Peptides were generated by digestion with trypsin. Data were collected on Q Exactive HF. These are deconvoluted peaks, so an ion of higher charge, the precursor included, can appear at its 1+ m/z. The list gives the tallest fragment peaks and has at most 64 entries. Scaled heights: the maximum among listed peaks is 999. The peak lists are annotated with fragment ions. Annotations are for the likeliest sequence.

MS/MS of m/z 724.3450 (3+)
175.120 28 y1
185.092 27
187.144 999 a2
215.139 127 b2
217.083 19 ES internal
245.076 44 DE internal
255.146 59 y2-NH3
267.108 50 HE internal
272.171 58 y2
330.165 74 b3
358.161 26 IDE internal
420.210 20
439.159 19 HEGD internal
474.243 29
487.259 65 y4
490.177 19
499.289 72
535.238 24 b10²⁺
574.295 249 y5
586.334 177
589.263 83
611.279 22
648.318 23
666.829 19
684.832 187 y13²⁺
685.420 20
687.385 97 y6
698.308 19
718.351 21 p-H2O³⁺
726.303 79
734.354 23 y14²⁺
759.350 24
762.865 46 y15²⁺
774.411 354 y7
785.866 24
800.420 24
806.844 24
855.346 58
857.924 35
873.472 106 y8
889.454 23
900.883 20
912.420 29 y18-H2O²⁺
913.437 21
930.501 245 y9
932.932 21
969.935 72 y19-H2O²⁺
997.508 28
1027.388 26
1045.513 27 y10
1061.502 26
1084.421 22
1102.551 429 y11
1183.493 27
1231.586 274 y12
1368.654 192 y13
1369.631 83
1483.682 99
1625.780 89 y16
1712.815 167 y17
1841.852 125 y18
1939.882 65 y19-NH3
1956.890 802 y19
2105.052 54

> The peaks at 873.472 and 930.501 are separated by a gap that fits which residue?
The gap comes to 57.029. The residue that fits is glycine (G), residue mass 57.021.

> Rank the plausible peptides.
TIDESTGVHEGDGVSLSSQPR
Assignment confidence: high, 99%

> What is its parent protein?
Anaphase-promoting complex subunit 4 WD40 domain-containing protein (BJF96_g1531, A0AA44WPJ1), residues 394 to 414; the same sequence is also encoded elsewhere (other genes: 1).

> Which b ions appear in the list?
b2, b3 and b10.

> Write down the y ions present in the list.
y1, y2, y4, y5, y6, y7, y8, y9, y10, y11, y12, y13, y14, y15, y16, y17, y18 and y19.